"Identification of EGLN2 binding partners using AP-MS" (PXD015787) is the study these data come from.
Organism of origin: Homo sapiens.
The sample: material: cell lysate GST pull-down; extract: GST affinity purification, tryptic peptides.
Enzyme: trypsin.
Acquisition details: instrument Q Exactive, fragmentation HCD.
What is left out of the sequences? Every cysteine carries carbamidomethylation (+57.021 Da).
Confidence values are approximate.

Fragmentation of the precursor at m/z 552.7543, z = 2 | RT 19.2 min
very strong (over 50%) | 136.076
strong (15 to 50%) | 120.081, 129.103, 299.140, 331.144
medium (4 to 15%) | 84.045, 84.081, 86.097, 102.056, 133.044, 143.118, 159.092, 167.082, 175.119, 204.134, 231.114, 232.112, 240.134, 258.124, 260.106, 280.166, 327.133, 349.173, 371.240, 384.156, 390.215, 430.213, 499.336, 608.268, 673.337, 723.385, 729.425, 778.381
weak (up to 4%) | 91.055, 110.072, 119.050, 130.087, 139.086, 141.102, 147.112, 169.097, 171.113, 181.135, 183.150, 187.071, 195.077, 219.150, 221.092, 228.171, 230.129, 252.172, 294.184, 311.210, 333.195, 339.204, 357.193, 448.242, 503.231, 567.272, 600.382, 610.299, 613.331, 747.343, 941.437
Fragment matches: y3 at 349.17 | y4 at 448.24 | y5 at 608.27 | y7 at 778.38 | y8 at 941.44 | b2 at 327.13 | b3 at 384.16 | a2 at 299.14 | int. GI-CO at 143.12 | int. GI at 171.11 | int. YG at 221.09 | int. VK at 228.17 | int. CV-CO at 232.11 | int. CV at 260.11 | int. GIC at 331.14 | int. GICV at 430.21 | int. CVKD at 503.23 | Imm-K-NH3 at 84.08 | Imm-L/I at 86.10 | Imm-C(cam) at 133.04 | Imm-Y at 136.08
Proposed sequence: YYGICVKDS - 80%
Neutral mass: 1103.494 Da